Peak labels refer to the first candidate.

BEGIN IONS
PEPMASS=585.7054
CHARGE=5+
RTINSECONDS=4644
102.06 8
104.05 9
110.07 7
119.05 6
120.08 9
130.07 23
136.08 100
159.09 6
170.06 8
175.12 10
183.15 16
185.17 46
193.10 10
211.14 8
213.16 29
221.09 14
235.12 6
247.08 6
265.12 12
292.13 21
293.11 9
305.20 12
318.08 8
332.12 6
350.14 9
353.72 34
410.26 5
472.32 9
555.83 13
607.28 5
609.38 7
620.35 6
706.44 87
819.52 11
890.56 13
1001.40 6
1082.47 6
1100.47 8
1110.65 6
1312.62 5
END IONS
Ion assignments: 102.06 [imm(E)] | 104.05 [imm(M)] | 110.07 [imm(H)] | 136.08 [imm(Y)] | 175.12 [y1] | 183.15 [internal PI-CO] | 185.17 [a2] | 193.10 [internal GY-CO] | 211.14 [internal PI] | 213.16 [b2] | 221.09 [internal GY] | 247.08 [internal MD] | 292.13 [internal GYA] | 305.20 [y5++] | 332.12 [internal YEG-H2O] | 350.14 [internal YEG] | 353.72 [y6++] | 410.26 [y7++] | 472.32 [y4] | 555.83 [y10++] | 607.28 [b12++] | 609.38 [y5] | 620.35 [y11++] | 706.44 [y6] | 819.52 [y7] | 890.56 [y8] | 1110.65 [y10] | 1312.62 [b13]
Assignment: IVMDSGDGVTHTVPIYEGYALPHAILR (prob. 0.90)
Modifications: none; Chemical formula: C132H206N34O39S; Calculated mass: 2923.4902 Da; Mass error: +0.1 ppm; Share of listed intensity explained: 83%; Backbone bonds with an ion: 11 of 26; Residues the ladder does not order: I1-V2, M3-T12, P14-Y16, G18-Y19, A24-L26

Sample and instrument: The analysed material came from Homo sapiens. Dissociation method: HCD.